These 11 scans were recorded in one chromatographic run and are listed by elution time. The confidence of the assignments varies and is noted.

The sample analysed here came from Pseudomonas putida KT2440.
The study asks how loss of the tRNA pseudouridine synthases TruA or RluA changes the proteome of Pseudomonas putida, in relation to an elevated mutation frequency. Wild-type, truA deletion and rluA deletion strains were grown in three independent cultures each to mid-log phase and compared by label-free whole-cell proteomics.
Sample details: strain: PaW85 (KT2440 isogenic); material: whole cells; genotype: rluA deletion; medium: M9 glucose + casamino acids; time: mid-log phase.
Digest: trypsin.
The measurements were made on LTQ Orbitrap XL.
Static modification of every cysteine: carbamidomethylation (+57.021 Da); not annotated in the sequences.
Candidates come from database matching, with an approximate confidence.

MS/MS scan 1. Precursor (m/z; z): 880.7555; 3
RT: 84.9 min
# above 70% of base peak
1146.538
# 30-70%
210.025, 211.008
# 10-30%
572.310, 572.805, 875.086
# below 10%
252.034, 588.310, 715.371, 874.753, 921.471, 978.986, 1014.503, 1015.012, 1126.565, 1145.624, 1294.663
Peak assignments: 588.31 [y5] | 874.75 [prec-H2O 3+] | 875.09 [prec-NH3 3+] | 921.47 [y17 2+] | 978.99 [y18 2+] | 1014.50 [y19 2+] | 1015.01 [y19 2+ 13C]
Hits:
- ASTESHADVGDKANDALRVN[Deamidated]GNELR (prob. 0.50)
- ASTESHADVGDKAN[Deamidated]DALRVNGNELR (prob. 0.05)
Too few site-determining ions to place the modification firmly.

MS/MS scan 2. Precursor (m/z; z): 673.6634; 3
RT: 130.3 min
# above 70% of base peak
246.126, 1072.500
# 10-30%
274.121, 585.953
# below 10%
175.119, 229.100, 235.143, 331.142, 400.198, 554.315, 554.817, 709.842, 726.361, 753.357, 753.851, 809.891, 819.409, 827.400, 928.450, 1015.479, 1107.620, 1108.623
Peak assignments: 235.14 [a2] | 400.20 [b3] | 585.95 [y14 3+] | 709.84 [y11 2+] | 753.36 [y12 2+] | 809.89 [y13 2+] | 819.41 [y6]
Hits:
- YVHLSPEELMTHYRDK picked at isotope +1 (prob. 0.90)

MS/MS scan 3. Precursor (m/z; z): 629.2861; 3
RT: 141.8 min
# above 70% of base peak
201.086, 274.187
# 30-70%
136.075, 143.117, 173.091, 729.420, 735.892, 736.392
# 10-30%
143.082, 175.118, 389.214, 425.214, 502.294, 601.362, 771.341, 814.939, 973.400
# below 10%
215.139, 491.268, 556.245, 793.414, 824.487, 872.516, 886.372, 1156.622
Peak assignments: 136.08 [imm. Y] | 143.12 [a2] | 175.12 [y1] | 425.21 [y3] | 556.25 [y4] | 771.34 [y7] | 886.37 [y8] | 973.40 [y9]
Hits:
- GINSYYLTSDGGTMSYR picked at isotope +1 (prob. 0.90)

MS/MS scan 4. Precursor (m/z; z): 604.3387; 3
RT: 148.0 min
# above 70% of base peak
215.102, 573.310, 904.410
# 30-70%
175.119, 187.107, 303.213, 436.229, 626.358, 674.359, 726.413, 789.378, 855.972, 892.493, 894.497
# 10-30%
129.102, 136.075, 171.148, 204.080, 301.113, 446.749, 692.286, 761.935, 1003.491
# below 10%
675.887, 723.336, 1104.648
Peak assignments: 129.10 [a2] | 175.12 [y1] | 626.36 [y11 2+] | 675.89 [y12 2+] | 726.41 [y13 2+] | 761.94 [y14 2+] | 855.97 [y16 2+]
Hits:
- VGMATVPALRELTPAQR picked at isotope +1 (prob. 0.70)
- VGMASIPALRELTPAQR picked at isotope +1 (prob. 0.20)
The evidence is split between these peptides.

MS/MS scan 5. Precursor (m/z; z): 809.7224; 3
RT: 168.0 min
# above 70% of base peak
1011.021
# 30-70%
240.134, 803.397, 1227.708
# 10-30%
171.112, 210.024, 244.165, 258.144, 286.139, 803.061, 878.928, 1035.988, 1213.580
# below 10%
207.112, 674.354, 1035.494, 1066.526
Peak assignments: 258.14 [a3] | 286.14 [b3] | 803.40 [prec-H2O 3+] | 878.93 [y15 2+] | 1035.49 [y19 2+] | 1035.99 [y19 2+ 13C] | 1066.53 [y9] | 1213.58 [b13]
Hits:
- GDIAGANADTLDVFGDYKSNLNR picked at isotope +1 (prob. 0.55)

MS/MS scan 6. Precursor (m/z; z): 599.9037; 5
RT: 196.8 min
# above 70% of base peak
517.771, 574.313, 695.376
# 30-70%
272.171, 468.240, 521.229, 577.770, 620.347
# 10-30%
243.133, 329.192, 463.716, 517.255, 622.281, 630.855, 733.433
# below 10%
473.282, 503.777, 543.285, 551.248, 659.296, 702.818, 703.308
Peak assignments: 243.13 [int(IE)] | 329.19 [y3] | 463.72 [y10 2+] | 468.24 [b8 2+] | 517.26 [y5] | 517.77 [b9 2+] | 521.23 [y11 2+] | 574.31 [b10 2+] | 577.77 [y12 2+] | 630.86 [b11 2+] | 659.30 [y13 2+] | 695.38 [b12 2+] | 702.82 [y14 2+]
Hits:
- VREQHDGLVIIELSSYLDSGGAHGMPGR picked at isotope +2 (prob. 0.90)

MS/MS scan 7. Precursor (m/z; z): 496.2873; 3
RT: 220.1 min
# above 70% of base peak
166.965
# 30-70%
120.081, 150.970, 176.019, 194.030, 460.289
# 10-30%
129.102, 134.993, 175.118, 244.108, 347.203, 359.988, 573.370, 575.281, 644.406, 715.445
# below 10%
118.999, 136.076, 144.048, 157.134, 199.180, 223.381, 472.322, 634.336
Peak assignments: 120.08 [imm. F] | 175.12 [y1] | 347.20 [y3] | 460.29 [y4] | 573.37 [y5] | 575.28 [b5] | 644.41 [y6] | 715.45 [y7]
Hits:
- QELFGPVAAIITAR picked at isotope +1 (prob. 0.99)

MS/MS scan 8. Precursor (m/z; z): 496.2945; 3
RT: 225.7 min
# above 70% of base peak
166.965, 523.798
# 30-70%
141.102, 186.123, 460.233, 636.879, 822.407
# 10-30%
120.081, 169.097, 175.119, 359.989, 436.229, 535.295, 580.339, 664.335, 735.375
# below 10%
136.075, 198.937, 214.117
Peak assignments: 120.08 [imm. F] | 175.12 [y1] | 186.12 [a2] | 214.12 [b2] | 523.80 [y8 2+] | 580.34 [y9 2+] | 636.88 [y10 2+]
Hits:
- NVLLPWLTAFRR picked at isotope +1 (prob. 0.90)

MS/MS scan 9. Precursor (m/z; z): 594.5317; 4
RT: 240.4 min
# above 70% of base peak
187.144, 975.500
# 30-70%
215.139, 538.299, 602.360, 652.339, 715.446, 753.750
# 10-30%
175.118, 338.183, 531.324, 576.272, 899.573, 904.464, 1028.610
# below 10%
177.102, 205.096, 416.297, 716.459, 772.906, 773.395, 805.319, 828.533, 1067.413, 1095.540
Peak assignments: 175.12 [y1] | 338.18 [y2] | 538.30 [y4] | 652.34 [y5] | 805.32 [b6] | 1067.41 [b8] | 1095.54 [y9]
Hits:
- MKDDEWFDVIDTNLNSLYR picked at isotope +1 (prob. 0.90)

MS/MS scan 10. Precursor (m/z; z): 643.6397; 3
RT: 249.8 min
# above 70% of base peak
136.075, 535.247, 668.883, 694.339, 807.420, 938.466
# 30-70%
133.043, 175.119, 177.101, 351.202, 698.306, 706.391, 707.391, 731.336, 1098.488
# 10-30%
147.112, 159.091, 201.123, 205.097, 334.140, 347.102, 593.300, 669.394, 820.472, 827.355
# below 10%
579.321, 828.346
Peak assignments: 133.04 [a1] | 147.11 [y1] | 177.10 [int(GF-CO)] | 201.12 [int(IS)] | 205.10 [int(GF)] | 347.10 [b3] | 351.20 [y3] | 579.32 [y5] | 694.34 [y6] | 731.34 [b7] | 807.42 [y7] | 938.47 [y8] | 1098.49 [y9]
Hits:
- CEGISLAVCMLDLDGFK picked at isotope +1 (prob. 0.99)

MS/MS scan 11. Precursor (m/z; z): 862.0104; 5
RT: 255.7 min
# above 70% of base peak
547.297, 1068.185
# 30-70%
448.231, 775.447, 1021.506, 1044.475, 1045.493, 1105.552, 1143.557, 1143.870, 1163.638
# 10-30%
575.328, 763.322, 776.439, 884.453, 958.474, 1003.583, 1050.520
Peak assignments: 448.23 [y3] | 547.30 [y4] | 763.32 [b7] | 1045.49 [y18 2+] | 1068.19 [y28 3+] | 1105.55 [y10]
Hits:
- SFEGLNDLPQPTFESHALTEPNNFVEHFIDSSGVVSWR picked at isotope +3 (prob. 0.35)
- SFEGLNDLPQ[Deamidated]PTFESHALTEPNNFVEHFIDSSGVVSWR picked at isotope +2 (prob. 0.10)
The extra dalton could be deamidation or an isotope peak.